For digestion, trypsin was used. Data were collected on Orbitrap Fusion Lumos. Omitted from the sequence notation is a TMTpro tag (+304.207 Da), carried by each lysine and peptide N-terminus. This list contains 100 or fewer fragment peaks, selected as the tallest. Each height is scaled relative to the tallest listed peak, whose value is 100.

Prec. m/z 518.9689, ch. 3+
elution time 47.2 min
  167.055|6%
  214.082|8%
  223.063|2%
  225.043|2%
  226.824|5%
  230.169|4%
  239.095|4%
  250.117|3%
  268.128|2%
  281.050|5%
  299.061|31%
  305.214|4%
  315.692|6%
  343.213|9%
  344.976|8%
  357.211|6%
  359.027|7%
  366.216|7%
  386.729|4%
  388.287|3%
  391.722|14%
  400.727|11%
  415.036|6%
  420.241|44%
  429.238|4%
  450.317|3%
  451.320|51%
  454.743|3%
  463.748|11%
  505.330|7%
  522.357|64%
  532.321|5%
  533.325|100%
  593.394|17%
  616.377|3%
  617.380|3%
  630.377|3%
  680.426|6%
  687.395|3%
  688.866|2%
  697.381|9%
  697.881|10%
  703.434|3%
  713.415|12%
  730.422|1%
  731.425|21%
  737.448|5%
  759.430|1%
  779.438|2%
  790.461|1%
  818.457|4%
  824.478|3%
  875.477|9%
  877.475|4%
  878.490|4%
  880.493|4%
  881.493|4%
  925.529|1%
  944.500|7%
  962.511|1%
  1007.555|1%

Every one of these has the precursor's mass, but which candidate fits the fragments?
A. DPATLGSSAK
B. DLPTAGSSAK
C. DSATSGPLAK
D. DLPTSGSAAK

D (DLPTSGSAAK).

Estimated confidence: 99%
Annotated peaks: 305.214 [cleaved tag]; 420.241 [b1]; 451.320 [y1]; 505.330 [a2]; 522.357 [y2]; 533.325 [b2]; 593.394 [y3]; 630.377 [b3]; 680.426 [y4]; 703.434 [a4]; 713.415 [b4-H2O]; 731.425 [b4]; 737.448 [y5]; 790.461 [a5]; 818.457 [b5]; 824.478 [y6]; 875.477 [b6]; 925.529 [y7]; 944.500 [b7-H2O]; 962.511 [b7]